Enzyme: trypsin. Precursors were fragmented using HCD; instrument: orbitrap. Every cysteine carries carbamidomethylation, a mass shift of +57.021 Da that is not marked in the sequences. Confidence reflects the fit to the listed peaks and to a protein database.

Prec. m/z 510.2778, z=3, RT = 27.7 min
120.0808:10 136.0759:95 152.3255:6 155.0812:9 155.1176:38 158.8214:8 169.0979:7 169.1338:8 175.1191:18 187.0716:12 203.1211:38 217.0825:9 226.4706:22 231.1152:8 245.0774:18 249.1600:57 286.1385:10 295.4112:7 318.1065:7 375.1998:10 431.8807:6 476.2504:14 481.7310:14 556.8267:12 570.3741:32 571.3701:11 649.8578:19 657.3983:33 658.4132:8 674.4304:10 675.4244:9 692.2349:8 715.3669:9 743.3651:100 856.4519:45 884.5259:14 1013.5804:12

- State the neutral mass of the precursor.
  It is 1527.812 Da, since (m/z − 1.00728) × 3 gives that value.

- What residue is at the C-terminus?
  R = arginine.

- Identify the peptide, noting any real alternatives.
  {"VMGEVENISPGLKR": 0.99}

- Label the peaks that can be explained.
  175.12: y1
570.37: y5
657.40: y6
884.53: y8
1013.58: y9
556.83: y10++
649.86: y12++
715.37: y13++
231.12: b2
203.12: a2
286.14: internal-GEV

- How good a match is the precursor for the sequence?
  A theoretical m/z of 510.2766 puts the error at +2.4 ppm.

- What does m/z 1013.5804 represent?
  m/z 1013.5804 = y9; the last 9 residues (ENISPGLKR), charge 1+.

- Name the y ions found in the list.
  y1, y5, y6, y8, y9, y10, y12 and y13.